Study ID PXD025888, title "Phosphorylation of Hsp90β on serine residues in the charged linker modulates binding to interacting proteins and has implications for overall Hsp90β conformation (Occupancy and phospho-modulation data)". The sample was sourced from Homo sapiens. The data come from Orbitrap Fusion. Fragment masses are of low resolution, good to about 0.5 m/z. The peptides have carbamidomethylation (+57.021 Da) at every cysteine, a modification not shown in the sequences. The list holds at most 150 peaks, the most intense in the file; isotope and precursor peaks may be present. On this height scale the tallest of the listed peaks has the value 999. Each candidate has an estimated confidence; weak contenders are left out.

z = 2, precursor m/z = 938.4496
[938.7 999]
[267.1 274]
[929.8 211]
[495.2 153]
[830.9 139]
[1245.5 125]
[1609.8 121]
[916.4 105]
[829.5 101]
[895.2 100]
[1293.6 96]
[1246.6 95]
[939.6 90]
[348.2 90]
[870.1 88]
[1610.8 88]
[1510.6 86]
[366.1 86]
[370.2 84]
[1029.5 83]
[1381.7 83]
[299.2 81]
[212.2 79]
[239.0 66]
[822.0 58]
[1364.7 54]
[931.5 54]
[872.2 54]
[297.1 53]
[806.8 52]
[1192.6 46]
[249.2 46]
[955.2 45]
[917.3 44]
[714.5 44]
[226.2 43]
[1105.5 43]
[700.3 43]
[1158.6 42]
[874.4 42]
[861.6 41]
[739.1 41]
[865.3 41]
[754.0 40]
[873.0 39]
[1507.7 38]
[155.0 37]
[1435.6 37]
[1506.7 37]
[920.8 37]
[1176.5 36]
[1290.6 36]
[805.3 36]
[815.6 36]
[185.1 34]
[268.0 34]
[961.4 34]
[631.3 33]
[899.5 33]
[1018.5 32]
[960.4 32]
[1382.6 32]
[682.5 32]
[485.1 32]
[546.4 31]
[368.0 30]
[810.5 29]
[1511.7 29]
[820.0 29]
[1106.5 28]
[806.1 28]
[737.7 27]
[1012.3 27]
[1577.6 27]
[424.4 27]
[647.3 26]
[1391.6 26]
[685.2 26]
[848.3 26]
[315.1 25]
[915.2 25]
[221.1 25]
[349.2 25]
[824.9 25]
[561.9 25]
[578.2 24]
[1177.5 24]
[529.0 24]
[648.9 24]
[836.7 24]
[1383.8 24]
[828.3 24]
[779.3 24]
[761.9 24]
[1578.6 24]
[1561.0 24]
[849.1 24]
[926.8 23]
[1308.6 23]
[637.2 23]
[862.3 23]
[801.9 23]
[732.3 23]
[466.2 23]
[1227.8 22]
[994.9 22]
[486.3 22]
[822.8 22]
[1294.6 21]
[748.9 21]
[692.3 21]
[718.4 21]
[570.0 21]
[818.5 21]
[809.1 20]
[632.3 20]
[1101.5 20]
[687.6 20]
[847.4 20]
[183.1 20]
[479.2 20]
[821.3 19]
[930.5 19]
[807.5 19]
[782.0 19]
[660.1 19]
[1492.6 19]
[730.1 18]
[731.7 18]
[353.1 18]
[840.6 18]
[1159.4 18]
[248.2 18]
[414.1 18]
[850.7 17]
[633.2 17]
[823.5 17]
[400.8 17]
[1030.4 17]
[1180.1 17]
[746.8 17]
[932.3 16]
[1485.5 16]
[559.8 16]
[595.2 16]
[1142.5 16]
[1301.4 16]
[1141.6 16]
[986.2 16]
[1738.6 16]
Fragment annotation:
| m/z | ion |
|---|---|
| 155.0 | y1 |
| 212.2 | y2 |
| 249.2 | b2-H2O |
| 267.1 | b2 |
| 299.2 | y3 |
| 348.2 | b3-H2O |
| 366.1 | b3 |
| 370.2 | y4 |
| 485.1 | y5 |
| 495.2 | b4 |
| 631.3 | b5 |
| 718.4 | b6 |
| 829.5 | y8 |
| 847.4 | b7 |
| 870.1 | y16++ |
| 916.4 | y9 |
| 917.3 | y9 isotope |
| 929.8 | precursor-H2O++ |
| 960.4 | b8 |
| 1029.5 | y10 |
| 1141.6 | y11-NH3 |
| 1158.6 | y11 |
| 1176.5 | b10 |
| 1177.5 | b10 isotope |
| 1245.5 | y12 |
| 1246.6 | y12 isotope |
| 1290.6 | b11 |
| 1364.7 | y13-NH3 |
| 1381.7 | y13 |
| 1382.6 | y13 isotope |
| 1391.6 | b12 |
| 1492.6 | y14-H2O |
| 1506.7 | b13 |
| 1507.7 | b13 isotope |
| 1510.6 | y14 |
| 1511.7 | y14 isotope |
| 1609.8 | y15 |
| 1610.8 | y15 isotope |
Rank 1: HEVEK(+8)SEISENTDASGK(+8) (99%)
Calculated monoisotopic mass: 1874.8829 Da | Precursor mass error: +1.0 ppm | Protein's organism: Homo sapiens | Residues the ladder does not order: none